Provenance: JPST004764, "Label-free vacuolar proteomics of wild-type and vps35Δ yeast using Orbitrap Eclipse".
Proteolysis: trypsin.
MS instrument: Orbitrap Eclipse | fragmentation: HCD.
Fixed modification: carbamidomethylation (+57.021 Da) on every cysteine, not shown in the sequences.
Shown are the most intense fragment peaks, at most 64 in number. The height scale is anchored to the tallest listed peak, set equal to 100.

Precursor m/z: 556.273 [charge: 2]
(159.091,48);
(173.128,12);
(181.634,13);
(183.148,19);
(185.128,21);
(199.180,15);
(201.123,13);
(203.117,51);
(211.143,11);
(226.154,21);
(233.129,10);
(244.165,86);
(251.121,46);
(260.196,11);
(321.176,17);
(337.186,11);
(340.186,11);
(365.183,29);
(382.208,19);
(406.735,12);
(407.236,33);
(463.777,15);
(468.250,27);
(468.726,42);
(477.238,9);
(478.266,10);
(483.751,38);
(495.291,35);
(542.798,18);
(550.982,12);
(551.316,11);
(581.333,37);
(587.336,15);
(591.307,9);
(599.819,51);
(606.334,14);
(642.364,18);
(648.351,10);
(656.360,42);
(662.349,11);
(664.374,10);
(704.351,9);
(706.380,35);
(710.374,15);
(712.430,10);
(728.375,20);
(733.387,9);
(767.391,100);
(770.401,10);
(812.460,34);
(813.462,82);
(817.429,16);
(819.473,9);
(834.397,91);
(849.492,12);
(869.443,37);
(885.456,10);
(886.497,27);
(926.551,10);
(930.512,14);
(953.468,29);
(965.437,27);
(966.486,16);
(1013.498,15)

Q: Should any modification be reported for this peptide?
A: Nope.

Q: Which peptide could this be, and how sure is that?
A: ASWGELFSSK
Confidence in the match: 99%
Competing matches: -

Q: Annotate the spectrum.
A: 159.091 immonium W, 321.176 y3, 468.250 y4, 468.726 y8-NH3++, 477.238 y8++, 581.333 y5, 710.374 y6, 767.391 y7, 953.468 y8, 965.437 b9